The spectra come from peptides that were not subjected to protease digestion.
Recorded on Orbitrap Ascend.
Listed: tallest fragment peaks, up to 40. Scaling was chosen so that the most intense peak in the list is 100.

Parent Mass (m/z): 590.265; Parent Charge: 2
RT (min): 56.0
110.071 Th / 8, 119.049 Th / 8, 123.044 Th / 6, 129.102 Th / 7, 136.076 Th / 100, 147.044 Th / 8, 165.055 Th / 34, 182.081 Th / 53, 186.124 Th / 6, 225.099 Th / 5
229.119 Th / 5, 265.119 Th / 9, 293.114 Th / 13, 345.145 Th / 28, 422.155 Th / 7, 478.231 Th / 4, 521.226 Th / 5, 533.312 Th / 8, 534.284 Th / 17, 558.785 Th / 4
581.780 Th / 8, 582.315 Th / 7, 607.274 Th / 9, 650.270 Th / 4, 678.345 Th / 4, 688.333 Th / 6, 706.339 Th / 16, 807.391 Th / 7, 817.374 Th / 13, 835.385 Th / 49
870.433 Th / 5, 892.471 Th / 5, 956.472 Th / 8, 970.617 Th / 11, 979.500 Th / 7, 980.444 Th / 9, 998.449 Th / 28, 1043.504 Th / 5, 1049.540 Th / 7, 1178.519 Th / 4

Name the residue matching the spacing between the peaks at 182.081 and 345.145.
With a residue mass of 163.063, tyrosine (Y) matches the gap of 163.064.

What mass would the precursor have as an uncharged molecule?
It comes to 1178.515 Da, via (m/z − 1.00728) × 2.

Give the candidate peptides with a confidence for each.
GKYEEVEYY [near certain, 99%]

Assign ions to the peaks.
182.081: y1, 345.145: y2, 186.124: b2, 478.231: b4, 607.274: b5, 706.339: b6, 835.385: b7, 998.449: b8, 688.333: b6-H2O, 817.374: b7-H2O, 980.444: b8-H2O, 678.345: a6, 807.391: a7, 229.119: int(EV), 265.119: int(YE-CO), 293.114: int(YE), 422.155: int(YEE), 521.226: int(YEEV), 136.076: immonium Y

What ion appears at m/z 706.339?
m/z 706.339 = b6; the first 6 residues (GKYEEV), charge 1+.

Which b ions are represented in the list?
b2, b4, b5, b6, b7 and b8.

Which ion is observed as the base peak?
The ion immonium Y accounts for m/z 136.076: the immonium ion of tyrosine.